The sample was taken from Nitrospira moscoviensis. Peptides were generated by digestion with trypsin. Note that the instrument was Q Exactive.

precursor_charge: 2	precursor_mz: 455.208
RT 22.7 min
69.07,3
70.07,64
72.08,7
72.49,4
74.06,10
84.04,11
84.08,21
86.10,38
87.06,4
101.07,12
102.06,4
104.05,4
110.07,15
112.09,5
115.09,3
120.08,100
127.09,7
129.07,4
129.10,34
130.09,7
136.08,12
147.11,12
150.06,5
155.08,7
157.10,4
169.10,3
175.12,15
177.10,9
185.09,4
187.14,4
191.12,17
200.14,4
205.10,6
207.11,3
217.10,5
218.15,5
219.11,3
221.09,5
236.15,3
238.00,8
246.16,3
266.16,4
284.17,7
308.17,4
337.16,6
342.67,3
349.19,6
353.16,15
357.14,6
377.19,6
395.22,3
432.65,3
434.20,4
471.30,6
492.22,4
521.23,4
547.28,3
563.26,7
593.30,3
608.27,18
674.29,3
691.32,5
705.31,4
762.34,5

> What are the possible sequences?
FGPSGDMAK - very high

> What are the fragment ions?
70.07 imm P
84.08 imm K-NH3
104.05 imm M
120.08 imm F
127.09 internal-GP-CO
129.10 y1-H2O
130.09 y1-NH3
147.11 y1
155.08 internal-GP
157.10 internal-PS-CO
177.10 a2
185.09 internal-PS
200.14 y2-H2O
205.10 b2
218.15 y2
349.19 y3
353.16 y7²⁺
357.14 internal-PSGD
521.23 y5
608.27 y6
705.31 y7
762.34 y8

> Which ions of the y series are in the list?
y1, y2, y3, y5, y6, y7 and y8.

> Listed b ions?
b2.

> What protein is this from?
HEAT repeat domain-containing protein (NITMOv2_4500, A0A0K2GJ22), residues 444 to 452.

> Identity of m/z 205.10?
m/z 205.10 is identified as b2, representing the first 2 residues (FG), charge 1+.